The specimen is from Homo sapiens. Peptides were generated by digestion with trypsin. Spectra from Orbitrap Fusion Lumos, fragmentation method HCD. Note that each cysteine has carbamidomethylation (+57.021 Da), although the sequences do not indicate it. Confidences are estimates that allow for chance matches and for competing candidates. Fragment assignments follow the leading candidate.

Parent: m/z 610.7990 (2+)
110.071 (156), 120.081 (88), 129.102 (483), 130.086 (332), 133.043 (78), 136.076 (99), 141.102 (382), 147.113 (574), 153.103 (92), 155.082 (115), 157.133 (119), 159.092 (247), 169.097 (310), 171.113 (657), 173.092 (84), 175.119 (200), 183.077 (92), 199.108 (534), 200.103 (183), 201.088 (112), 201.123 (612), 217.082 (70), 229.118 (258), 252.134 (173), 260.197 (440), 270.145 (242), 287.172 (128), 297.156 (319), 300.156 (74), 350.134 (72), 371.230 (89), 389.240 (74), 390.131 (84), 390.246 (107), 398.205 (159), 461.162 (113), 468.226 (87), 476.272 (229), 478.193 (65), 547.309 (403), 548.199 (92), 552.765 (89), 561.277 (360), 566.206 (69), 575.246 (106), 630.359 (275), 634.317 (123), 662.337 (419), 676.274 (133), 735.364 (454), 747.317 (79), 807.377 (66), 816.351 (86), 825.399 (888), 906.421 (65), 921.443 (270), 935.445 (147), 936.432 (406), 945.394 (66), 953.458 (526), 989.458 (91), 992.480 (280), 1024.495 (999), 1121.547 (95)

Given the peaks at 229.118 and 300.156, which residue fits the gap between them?
Difference 71.038, in line with alanine (A) (residue mass 71.037).

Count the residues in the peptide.
Number of residues: 10.

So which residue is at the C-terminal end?
Arginine (R).

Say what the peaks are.
175.119 = y1 | 390.246 = y3 | 634.317 = y5 | 735.364 = y6 | 921.443 = y7 | 992.480 = y8 | 229.118 = b2 | 300.156 = b3 | 468.226 = b4-H2O | 201.123 = a2 | 159.092 = imm(W)

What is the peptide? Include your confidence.
DIAWTEDSKR
Probability: 0.99

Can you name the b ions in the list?
b2 and b3.

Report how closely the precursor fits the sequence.
Taking 610.7989 as the calculated m/z, the error equals +0.1 ppm.

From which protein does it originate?
WD repeat-containing protein 1 (WDR1, O75083), residues 107 to 116.

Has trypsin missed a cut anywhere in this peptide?
1: after K9.